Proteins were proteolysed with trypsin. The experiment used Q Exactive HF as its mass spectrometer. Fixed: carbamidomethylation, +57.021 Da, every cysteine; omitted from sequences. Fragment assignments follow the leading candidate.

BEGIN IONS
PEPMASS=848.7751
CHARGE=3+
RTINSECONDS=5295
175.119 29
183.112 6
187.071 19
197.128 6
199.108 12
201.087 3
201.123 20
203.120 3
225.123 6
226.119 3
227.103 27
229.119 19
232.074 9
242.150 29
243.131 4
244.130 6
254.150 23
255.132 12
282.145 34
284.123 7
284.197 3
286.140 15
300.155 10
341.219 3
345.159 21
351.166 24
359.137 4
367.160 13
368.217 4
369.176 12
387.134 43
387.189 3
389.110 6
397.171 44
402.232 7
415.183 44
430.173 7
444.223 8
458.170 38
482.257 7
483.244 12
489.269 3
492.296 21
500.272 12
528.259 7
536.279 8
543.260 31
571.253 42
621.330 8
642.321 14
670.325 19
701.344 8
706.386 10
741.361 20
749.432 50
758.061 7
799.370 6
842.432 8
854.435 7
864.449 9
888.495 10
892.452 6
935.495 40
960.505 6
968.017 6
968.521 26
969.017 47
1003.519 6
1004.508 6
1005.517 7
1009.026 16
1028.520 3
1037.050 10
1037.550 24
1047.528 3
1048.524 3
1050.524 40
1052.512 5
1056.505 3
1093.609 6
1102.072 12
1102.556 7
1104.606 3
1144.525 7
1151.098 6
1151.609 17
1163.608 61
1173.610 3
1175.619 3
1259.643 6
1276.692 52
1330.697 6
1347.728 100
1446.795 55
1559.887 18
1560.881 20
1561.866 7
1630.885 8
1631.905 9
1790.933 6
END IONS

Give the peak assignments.
175.119 is y1, 492.296 is y4, 621.330 is y5, 749.432 is y6, 864.449 is y7, 935.495 is y8, 1050.524 is y9, 1163.608 is y10, 1276.692 is y11, 1347.728 is y12, 1446.795 is y13, 1559.887 is y14, 1790.933 is y16, 960.505 is y17++, 1009.026 is y18++, 187.071 is b2, 300.155 is b3, 415.183 is b4, 1330.697 is y12-NH3, 282.145 is b3-H2O, 397.171 is b4-H2O, 387.189 is a4, 199.108 is int. PE-CO, 201.123 is int. LD-CO, 227.103 is int. PE, 229.119 is int. LD, 232.074 is int. CA, 244.130 is int. DK, 284.197 is int. ALV, 286.140 is int. GLD, 345.159 is int. CAL, 387.134 is int. PEC, 458.170 is int. PECA, 571.253 is int. PECAL, 670.325 is int. PECALV, 1560.881 is y14 iso1

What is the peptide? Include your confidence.
EGLDIPECALVAILDADKEGFLR, 99%

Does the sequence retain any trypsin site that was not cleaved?
1, located after K18.